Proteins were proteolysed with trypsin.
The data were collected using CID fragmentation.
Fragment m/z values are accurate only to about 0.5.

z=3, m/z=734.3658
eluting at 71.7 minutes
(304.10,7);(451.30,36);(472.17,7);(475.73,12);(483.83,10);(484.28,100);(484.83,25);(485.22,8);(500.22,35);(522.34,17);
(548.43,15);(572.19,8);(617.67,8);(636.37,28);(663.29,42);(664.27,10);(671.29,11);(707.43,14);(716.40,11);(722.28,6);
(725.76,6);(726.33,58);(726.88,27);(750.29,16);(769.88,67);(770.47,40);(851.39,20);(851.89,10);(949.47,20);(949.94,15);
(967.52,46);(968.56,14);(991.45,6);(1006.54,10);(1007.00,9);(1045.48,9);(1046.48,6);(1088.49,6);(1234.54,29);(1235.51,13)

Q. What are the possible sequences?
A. [+42.0106]-M[+15.9949]NPVYSPGSSGVPYANAK[+304.2071] - almost certain, 99%

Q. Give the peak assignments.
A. {"304.10": "b2", "451.30": "y1", "472.17": "a4", "484.28": "y6²⁺", "500.22": "b4", "522.34": "y2", "617.67": "b12²⁺", "636.37": "y3", "663.29": "b5", "664.27": "b5 13C", "707.43": "y4", "722.28": "a6", "726.33": "y12²⁺", "750.29": "b6", "769.88": "y13²⁺", "851.39": "y14²⁺", "949.47": "y16²⁺", "967.52": "y6", "968.56": "y6 13C", "991.45": "b9", "1006.54": "y17²⁺", "1234.54": "b12", "1235.51": "b12 13C"}

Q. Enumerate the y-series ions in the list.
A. y1, y2, y3, y4, y6, y12, y13, y14, y16 and y17.